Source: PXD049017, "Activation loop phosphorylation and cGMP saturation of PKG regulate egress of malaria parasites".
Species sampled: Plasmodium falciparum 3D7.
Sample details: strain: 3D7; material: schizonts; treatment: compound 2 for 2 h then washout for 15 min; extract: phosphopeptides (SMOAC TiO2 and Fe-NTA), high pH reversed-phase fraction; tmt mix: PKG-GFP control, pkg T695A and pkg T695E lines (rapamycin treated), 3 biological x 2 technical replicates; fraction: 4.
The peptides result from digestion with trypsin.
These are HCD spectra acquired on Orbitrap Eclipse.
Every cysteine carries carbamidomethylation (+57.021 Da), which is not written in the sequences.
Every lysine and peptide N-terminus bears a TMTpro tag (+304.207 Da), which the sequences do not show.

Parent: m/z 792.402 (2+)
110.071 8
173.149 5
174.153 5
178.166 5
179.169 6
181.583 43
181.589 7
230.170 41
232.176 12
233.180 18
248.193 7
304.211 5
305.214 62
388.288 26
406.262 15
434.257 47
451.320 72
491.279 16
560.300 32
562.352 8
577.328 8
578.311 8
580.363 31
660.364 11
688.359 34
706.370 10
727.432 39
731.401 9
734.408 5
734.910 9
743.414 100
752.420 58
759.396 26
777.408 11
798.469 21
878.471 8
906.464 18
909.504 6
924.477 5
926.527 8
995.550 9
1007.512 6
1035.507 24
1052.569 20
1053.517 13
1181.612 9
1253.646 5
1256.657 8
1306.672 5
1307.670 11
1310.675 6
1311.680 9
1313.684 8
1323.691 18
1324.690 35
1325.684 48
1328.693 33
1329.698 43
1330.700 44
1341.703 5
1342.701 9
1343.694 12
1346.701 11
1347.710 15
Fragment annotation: y1 +K = 451.320, y2 +E = 580.363, y3 +F = 727.432, y4 +A = 798.469, y5 +Q = 926.527, b1 +E = 434.257, b2 +G = 491.279, y2-H2O = 562.352, y5-NH3 = 909.504, y6-H3PO4 = 995.550, y7-H3PO4 = 1052.569, b3-H3PO4 = 560.300, b4-H3PO4 = 688.359, b5-H3PO4 = 759.396, b6-H3PO4 = 906.464, b7-H3PO4 = 1035.507, a1 = 406.262, prec-H3PO4++ = 743.414, intact tag = 305.214
Ranked matches: {"EGS(ph)QAFEK": "99%"}
PTMs: phosphorylation on S3; Chemical formula: C54[13C]14H109N12[15N]4O24P; Monoisotopic mass: 1582.7889 Da; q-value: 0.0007; Protein match: Protein KRI1, putative (PF3D7_0825500, Q8IB88); Observed mass: 1582.789 Da